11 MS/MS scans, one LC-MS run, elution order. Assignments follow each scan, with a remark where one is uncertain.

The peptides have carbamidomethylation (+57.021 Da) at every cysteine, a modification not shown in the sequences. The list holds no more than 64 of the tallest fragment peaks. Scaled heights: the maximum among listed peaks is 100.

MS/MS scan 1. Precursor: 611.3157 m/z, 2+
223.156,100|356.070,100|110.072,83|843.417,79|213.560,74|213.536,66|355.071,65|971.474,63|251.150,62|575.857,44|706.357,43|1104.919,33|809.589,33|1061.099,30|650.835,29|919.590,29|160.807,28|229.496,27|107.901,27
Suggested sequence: HLQHGQFQAR [0.85]; alternatively none of these [0.15]
Modifications: none
Calculated mass: 1220.6163 Da
Precursor mass error: +0.5 ppm
Organism: Homo sapiens
Specificity: one end was not made by the enzyme
Peaks accounted for: y6 at 706.357, y7 at 843.417, y8 at 971.474, b2 at 251.150, a2 at 223.156, imm H at 110.072

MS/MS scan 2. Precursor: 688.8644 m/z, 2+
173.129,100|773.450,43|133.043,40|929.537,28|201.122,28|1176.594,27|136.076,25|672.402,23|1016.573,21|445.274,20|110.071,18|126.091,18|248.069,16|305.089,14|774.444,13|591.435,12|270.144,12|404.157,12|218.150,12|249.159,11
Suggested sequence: TVCSGVTGAVNLAK [0.99]
Modifications: only the fixed ones
Calculated mass: 1375.7129 Da
Precursor mass error: +0.9 ppm
Organism: Homo sapiens
Specificity: one end was not made by the enzyme
Peaks accounted for: y2 at 218.150, y4 at 445.274, y7 at 672.402, y8 at 773.450, y10 at 929.537, y11 at 1016.573, y12 at 1176.594, b2 at 201.122, a2 at 173.129, CS internal at 248.069, CSG internal at 305.089, VCSG internal at 404.157, imm C(cam) at 133.043

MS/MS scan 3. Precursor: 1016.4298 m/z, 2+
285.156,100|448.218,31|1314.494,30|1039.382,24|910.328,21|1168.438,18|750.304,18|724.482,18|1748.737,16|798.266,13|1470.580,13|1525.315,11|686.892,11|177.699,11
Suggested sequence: NK(+42.01)YNGVFQECCQAEDK [0.90]
Modifications: acetylation on K2
Calculated mass: 2030.8462 Da
Precursor mass error: -0.6 ppm
Organism: Bos taurus
Specificity: one end was not made by the enzyme
Peaks accounted for: y6 at 750.304, y7 at 910.328, y8 at 1039.382, y10 at 1314.494, y12 at 1470.580, b2 at 285.156, b3 at 448.218

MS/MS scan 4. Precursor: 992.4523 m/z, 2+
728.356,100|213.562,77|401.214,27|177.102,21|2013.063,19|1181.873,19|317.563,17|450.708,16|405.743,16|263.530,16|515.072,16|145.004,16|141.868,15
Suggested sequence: GFTGIDSDYEK(+42.01)PETPER as its M+1 isotope [0.60]; alternatively none of these [0.40]
Peaks accounted for: y3 at 401.214, y6 at 728.356, a2 at 177.102

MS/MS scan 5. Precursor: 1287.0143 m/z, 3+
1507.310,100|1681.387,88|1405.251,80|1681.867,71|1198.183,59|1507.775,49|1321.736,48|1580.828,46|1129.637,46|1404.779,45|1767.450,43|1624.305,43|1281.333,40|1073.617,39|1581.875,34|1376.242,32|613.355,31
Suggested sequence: GGNVGINSFGFGGSNVHIILRPN(+0.98)TQPPPAPAPHATLPR [0.35]; alternatively GGNVGINSFGFGGSNVHIILRPNTQ(+0.98)PPPAPAPHATLPR [0.15]; alternatively none of these [0.50]
Localization is not certain.
Peaks accounted for for the leading candidate: y13 at 1321.736, y21^2 at 1129.637, y22^2 at 1198.183, y27^2 at 1405.251, y29^2 at 1507.310, y30^2 at 1580.828, y32^2 at 1681.387, p-17^3 at 1281.333

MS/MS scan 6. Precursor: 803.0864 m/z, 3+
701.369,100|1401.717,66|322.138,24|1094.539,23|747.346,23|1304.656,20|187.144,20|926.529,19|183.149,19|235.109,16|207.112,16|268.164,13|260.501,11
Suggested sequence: YASLTGTQALPPLFSLGYHQSR [0.90]
Modifications: none
Calculated mass: 2406.2332 Da
Precursor mass error: +1.7 ppm
Organism: Homo sapiens
Specificity: one end was not made by the enzyme
Peaks accounted for: y6 at 747.346, y9 at 1094.539, y11 at 1304.656, y12 at 1401.717, y12^2 at 701.369, b2 at 235.109, b3 at 322.138, a2 at 207.112

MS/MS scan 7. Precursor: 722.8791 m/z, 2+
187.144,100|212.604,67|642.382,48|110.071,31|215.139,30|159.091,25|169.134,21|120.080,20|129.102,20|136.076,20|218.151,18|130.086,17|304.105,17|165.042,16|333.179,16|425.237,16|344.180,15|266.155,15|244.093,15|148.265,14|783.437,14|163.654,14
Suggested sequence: TLEWCLPVIDAK [0.90]
Modifications: only the fixed ones
Calculated mass: 1443.7432 Da
Precursor mass error: +0.3 ppm
Organism: Homo sapiens
Specificity: one end was not made by the enzyme
Peaks accounted for: y2 at 218.151, y3 at 333.179, y6 at 642.382, b2 at 215.139, b3 at 344.180, y1-18 at 129.102, y1-17 at 130.086, a2 at 187.144, PVID internal at 425.237, imm W at 159.091

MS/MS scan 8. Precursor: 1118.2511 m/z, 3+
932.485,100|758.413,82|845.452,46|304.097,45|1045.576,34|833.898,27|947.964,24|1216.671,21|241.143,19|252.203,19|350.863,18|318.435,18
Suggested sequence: IITHPNFNGNTLDNDIMLIK(+42.01)LSSPATLNSR as its M+1 isotope [0.60]; alternatively none of these [0.40]
Peaks accounted for: y7 at 758.413, y8 at 845.452, y9 at 932.485, y10 at 1045.576, b15^2 at 833.898

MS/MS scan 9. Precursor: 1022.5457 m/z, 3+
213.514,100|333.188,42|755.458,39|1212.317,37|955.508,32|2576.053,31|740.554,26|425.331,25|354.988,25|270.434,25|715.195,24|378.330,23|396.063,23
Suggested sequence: FTLK(+42.01)AGQVVTIWAAGAGATHSPPTDLVWK as its M+1 isotope [0.55]; alternatively none of these [0.45]
Peaks accounted for: y2 at 333.188, y8 at 955.508

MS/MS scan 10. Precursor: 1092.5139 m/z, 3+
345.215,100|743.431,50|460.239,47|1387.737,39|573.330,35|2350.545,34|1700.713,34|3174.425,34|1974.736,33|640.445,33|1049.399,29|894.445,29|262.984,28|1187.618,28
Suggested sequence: IMQSSSEVGYDAMAGDFVN(+0.98)MVEK(+42.01)GIIDPTK [0.55]; alternatively IMQSSSEVGYDAMAGDFVNMVEK(+42.01)GIIDPTK as its M+1 isotope [0.05]; alternatively none of these [0.40]
Either deamidation, or the instrument picked a heavier isotope.
Peaks accounted for for the leading candidate: y3 at 345.215, y4 at 460.239, y5 at 573.330, y7 at 743.431, y12 at 1387.737, y16-18^2 at 894.445

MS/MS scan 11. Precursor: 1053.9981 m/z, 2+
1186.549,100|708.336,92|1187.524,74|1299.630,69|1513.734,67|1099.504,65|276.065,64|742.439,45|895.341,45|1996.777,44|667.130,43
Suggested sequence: DCFK(+42.01)TIISYIDEQFER as its M+1 isotope [0.90]
Modifications: acetylation on K4
Calculated mass: 2104.9776 Da
Organism: Homo sapiens
Peaks accounted for: y5 at 708.336, y8 at 1099.504, y9 at 1186.549, y10 at 1299.630, y12 at 1513.734, b2 at 276.065

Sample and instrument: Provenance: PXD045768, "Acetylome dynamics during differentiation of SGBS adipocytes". Sample organism: Homo sapiens. Recorded for this sample: strain: SGBS; material: differentiating adipocytes (cells); treatment: adipogenic differentiation; extract: acetyl-lysine immunoaffinity enriched peptides. The sample was digested using trypsin. Acquisition instrument: Q Exactive HF.